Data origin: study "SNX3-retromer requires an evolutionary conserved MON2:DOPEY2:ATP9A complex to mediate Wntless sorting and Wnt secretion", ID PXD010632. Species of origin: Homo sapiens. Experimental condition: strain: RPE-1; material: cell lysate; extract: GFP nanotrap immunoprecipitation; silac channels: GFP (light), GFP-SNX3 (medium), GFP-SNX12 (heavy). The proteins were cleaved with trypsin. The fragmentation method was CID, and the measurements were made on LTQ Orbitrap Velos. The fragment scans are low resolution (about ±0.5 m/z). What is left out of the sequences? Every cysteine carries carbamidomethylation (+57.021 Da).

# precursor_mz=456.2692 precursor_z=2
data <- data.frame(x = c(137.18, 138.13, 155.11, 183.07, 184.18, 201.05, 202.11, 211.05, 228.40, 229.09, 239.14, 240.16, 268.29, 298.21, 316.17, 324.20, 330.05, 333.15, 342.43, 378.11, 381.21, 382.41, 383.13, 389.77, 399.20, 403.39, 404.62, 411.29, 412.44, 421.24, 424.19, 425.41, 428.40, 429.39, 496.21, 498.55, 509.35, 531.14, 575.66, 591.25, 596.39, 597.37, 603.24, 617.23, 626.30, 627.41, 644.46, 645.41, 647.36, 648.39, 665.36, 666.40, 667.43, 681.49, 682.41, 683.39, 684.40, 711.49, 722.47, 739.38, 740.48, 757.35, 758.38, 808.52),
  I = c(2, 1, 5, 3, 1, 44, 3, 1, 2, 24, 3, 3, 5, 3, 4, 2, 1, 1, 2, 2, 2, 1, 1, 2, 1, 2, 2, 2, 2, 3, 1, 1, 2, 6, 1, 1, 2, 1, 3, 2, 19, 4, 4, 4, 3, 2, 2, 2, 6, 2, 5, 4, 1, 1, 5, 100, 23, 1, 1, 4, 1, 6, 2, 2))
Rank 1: DLSSQLLK(+8.01)
Certainty: 0.99
Calculated monoisotopic mass: 910.5215 Da; Mass error: +2.6 ppm; Share of listed intensity explained: 73%; Cleavages seen: 5 of 7; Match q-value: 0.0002; Species: Homo sapiens; Precursor neutral mass: 910.524 Da
Fragment ions: 155.11: y1, 268.29: y2, 381.21: y3, 596.39: y5, 683.39: y6, 229.09: b2, 316.17: b3, 644.46: b6, 757.35: b7, 137.18: y1-H2O, 665.36: y6-H2O, 298.21: b3-H2O, 626.30: b6-H2O, 739.38: b7-H2O, 201.05: a2, 597.37: y5 13C, 684.40: y6 13C, 740.48: b7-H2O 13C, 758.38: b7 13C